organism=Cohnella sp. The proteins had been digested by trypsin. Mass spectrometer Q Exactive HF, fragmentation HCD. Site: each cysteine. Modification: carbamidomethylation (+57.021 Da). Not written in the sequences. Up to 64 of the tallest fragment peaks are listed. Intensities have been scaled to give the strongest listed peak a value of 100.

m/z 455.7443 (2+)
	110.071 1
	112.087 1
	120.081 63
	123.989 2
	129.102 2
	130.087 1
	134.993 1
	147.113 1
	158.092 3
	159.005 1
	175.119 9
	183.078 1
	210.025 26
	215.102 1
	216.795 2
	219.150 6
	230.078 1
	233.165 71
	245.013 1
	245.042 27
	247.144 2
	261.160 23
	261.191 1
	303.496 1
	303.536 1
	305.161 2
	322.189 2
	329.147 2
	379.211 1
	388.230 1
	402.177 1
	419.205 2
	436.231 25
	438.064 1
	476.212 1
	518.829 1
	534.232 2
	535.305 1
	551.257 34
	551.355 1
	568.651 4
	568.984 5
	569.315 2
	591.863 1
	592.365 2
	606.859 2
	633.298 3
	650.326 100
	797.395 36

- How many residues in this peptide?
  It contains 7 residues.

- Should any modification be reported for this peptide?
  The answer is no.

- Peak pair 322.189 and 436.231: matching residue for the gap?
  Subtraction gives 114.042, which matches the residue mass of asparagine (N) (114.043).

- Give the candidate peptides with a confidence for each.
  LFVDNFR
How sure: very high, 99%

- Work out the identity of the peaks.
  immonium R-NH3 = 112.087, immonium F = 120.081, y1-NH3 = 158.092, y1 = 175.119, internal-VD = 215.102, internal-FV-CO = 219.150, internal-DN = 230.078, a2 = 233.165, internal-FV = 247.144, b2 = 261.160, y2-NH3 = 305.161, y2 = 322.189, internal-VDN = 329.147, y3-NH3 = 419.205, y3 = 436.231, internal-FVDN = 476.212, y4-NH3 = 534.232, y4 = 551.257, y5-NH3 = 633.298, y5 = 650.326, y6 = 797.395

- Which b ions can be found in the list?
  b2.